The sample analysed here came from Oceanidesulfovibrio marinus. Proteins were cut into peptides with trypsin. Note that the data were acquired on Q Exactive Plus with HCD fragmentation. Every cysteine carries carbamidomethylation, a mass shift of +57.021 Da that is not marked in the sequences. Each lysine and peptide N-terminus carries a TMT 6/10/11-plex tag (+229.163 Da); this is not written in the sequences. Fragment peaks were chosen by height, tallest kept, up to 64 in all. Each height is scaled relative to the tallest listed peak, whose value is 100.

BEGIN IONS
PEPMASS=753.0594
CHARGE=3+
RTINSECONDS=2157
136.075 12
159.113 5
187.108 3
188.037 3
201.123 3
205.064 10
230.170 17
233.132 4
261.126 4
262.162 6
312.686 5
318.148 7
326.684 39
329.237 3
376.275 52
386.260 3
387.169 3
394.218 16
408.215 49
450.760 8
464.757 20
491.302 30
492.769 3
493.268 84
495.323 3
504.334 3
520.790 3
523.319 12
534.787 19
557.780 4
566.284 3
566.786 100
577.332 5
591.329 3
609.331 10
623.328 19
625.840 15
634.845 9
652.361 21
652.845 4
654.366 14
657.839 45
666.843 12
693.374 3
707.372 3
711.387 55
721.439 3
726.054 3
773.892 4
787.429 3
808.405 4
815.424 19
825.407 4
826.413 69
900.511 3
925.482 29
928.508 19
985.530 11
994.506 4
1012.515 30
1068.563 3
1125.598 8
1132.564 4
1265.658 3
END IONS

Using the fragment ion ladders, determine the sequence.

A neutral mass of 2256.156 Da follows from the precursor at m/z 753.0594 with charge 3+.

From the C-terminus, the y series, with water plus one proton (19.018) as its origin:
y1 376.275: +357.257 = K(+229.16)
y2 491.302: +115.027 = D
y3 654.366: +163.064 = Y
y4 711.387: +57.021 = G
y5 826.413: +115.026 = D
y6 925.482: +99.069 = V
y7 1012.515: +87.033 = S
y8 1125.598: +113.083 = L/I
Beyond the last y ion, up to the whole peptide (MH+): 1131.57 = residues not identified by this step

b ions read from the N-terminal end; the starting point is a proton (1.007):
b1 329.237: +328.230 = V with the terminal +229.16
b2 386.260: +57.023 = G
b3 523.319: +137.059 = H
b4 652.361: +129.042 = E
b5 815.424: +163.063 = Y
b6 928.508: +113.084 = L/I
b7 985.530: +57.022 = G
b8 1132.564: +147.034 = M(+15.99)

Match = VGHEYLGM[Oxidation]LSVDGYDK, mass (calc.) = 2256.150 Da. Note that the steps do not separate L from I.

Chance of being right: 99%
Peaks accounted for: 566.786 b8++, 493.268 b7++, 826.413 y5, 711.387 y4, 376.275 y1, 408.215 b5++, 657.839 b10-H2O++, 326.684 b4++, 1012.515 y7, 491.302 y2, 925.482 y6, 652.361 b4, 464.757 b6++, 815.424 b5, 623.328 b9++, 928.508 b6, 230.170 cleaved tag, 654.366 y3, 523.319 b3, 136.075 imm Y, 666.843 b10++, 985.530 b7, 205.064 int(GM[Oxidation]), 1125.598 y8, 318.148 int(LGM[Oxidation]), 262.162 b3++, 159.113 int(SV-CO), 261.126 int(M[Oxidation]L), 773.892 b12++, 557.780 b8-H2O++, 994.506 y7-H2O, 808.405 y5-H2O, 1132.564 b8, 233.132 int(M[Oxidation]L-CO), 1265.658 y10-CH4SO, 329.237 b1, 787.429 a5, 495.323 a3, 1068.563 b8-CH4SO, 187.108 int(SV), 900.511 a6, 201.123 int(LS), 693.374 y4-H2O, 707.372 b11-H2O++, 386.260 b2